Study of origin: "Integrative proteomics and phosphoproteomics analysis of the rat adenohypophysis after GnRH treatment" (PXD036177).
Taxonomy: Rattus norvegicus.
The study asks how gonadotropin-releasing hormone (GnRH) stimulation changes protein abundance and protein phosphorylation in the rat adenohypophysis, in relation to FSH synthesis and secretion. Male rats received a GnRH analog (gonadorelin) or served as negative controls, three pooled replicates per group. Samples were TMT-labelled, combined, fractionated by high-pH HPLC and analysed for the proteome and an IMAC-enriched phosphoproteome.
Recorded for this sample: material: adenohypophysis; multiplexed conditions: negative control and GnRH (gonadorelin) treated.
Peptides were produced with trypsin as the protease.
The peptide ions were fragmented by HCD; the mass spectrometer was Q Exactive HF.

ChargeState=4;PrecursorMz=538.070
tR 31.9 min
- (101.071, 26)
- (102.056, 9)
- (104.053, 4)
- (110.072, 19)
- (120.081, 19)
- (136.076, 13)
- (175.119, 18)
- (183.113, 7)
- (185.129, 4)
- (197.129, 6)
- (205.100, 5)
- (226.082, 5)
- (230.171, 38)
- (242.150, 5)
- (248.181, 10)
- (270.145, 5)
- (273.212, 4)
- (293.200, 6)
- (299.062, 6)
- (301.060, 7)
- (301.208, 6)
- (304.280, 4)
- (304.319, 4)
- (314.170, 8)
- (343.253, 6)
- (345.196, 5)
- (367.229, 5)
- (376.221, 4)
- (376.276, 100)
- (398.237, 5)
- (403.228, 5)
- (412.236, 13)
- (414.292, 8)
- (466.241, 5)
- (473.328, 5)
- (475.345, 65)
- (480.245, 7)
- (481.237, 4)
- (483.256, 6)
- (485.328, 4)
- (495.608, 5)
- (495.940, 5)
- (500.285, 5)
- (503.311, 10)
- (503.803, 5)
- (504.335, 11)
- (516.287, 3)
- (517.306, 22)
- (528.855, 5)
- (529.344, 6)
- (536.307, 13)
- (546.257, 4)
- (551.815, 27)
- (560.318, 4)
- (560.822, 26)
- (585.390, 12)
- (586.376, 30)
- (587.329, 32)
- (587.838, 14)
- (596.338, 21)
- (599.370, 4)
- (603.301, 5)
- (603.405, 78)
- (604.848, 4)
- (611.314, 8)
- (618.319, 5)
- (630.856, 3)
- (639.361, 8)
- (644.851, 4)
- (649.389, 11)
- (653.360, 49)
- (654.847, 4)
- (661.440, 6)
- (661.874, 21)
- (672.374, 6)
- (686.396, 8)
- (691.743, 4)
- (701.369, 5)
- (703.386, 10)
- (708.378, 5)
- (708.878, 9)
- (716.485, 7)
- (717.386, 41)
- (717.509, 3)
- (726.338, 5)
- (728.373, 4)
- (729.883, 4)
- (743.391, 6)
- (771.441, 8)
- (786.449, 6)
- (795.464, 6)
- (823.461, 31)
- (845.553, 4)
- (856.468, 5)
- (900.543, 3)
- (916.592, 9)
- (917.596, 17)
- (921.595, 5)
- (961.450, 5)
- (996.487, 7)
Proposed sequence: (tmt)-LQQSHPLSANQIQVK(tmt) (99%)
Modifications: a TMT 6/10/11-plex tag on the N-terminus and a TMT 6/10/11-plex tag on K15; Molecular formula: C89[13C]8H163N25[15N]2O27; Calculated monoisotopic mass: 2148.2421 Da; Intensity explained: 60%; Bonds covered: 13 of 14; Order not shown by the fragments: P6-L7
Fragment matches:
- 376.276: y1+
- 475.345: y2+
- 603.405: y3+
- 716.485: y4+
- 560.318: y13+++
- 343.253: b1+
- 599.370: b3+
- 686.396: b4+
- 823.461: b5+
- 412.236: b5++
- 517.306: b7++
- 560.822: b8++
- 596.338: b9++
- 653.360: b10++
- 717.386: b11++
- 585.390: y3-H2O+
- 586.376: y3-NH3+
- 403.228: b5-H2O++
- 551.815: b8-H2O++
- 587.329: b9-H2O++
- 644.851: b10-NH3++
- 708.378: b11-H2O++
- 708.878: b11-NH3++
- 795.464: a5+
- 242.150: int QI
- 483.256: int PLSAN
- 611.314: int PLSANQ
- 101.071: imm. Q
- 110.072: imm. H
- 230.171: whole tag